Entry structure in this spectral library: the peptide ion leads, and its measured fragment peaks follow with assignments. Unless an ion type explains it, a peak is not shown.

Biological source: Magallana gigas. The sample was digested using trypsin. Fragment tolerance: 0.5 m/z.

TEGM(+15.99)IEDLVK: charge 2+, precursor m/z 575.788
203.04:6% [a2];231.08:13% [b2];288.16:4% [b3];359.23:12% [y3];407.29:11% [a4];417.17:6% [b4-H2O];435.16:16% [b4];520.22:6% [a5];
530.23:29% [b5-H2O];531.23:6% [b5-H2O iso1];548.25:41% [b5];549.29:7% [b5 iso1];566.87:25% [precursor-H2O++];603.30:100% [y5];604.27:21% [y5 iso1];716.42:44% [y6];
717.41:10% [y6 iso1];792.37:7% [b7];863.37:5% [y7];920.46:60% [y8];921.46:16% [y8 iso1]
Confidence: probable, 95%

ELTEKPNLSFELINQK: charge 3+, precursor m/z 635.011
389.23:95% [y3];390.31:18% [y3 iso1];446.30:33% [y7++];502.26:100% [y4];503.29:22% [y4 iso1];601.28:25% [b5];615.36:60% [y5];616.41:31% [y5 iso1];
644.92:28% [b11++];701.57:68% [b12++];727.35:25% [y6-NH3];744.37:85% [y6];749.06:95% [b13-H2O++];891.46:83% [y7];892.51:19% [y7 iso1];1270.60:26% [b11-H2O]
Confidence: secure, 99%